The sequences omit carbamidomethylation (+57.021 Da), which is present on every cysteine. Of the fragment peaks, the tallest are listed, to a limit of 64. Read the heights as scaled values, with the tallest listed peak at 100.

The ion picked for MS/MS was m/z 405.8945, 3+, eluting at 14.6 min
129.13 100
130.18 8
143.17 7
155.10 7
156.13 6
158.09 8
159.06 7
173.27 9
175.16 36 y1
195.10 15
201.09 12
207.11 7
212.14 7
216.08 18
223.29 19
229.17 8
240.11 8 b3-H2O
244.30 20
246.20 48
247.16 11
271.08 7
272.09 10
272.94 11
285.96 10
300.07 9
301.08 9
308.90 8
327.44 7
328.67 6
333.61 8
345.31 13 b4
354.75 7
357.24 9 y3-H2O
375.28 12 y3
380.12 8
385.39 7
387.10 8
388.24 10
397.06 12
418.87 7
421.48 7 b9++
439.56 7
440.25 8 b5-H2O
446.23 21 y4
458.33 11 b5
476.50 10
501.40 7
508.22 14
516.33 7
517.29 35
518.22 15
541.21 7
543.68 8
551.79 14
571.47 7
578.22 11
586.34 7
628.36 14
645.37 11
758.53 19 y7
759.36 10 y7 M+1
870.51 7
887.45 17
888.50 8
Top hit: GTVSLPSKAAER, 99%
Modifications: none
Precursor mass error: -0.2 ppm
Cleavages seen: 5 of 11
Protein match: Heme A synthase COX15 (COX15, Q7KZN9)
Species: Homo sapiens
Residues whose order the peaks leave open: G1-S4, P6-K8, A10-E11

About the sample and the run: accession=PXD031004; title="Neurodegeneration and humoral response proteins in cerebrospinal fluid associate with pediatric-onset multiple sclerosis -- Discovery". The origin of the sample is Homo sapiens. Sample details: material: cerebrospinal fluid; time: first demyelinating attack. Proteins were cut into peptides with trypsin. The measurements were made on Orbitrap Fusion. Expect fragment mass errors of up to 0.5 m/z.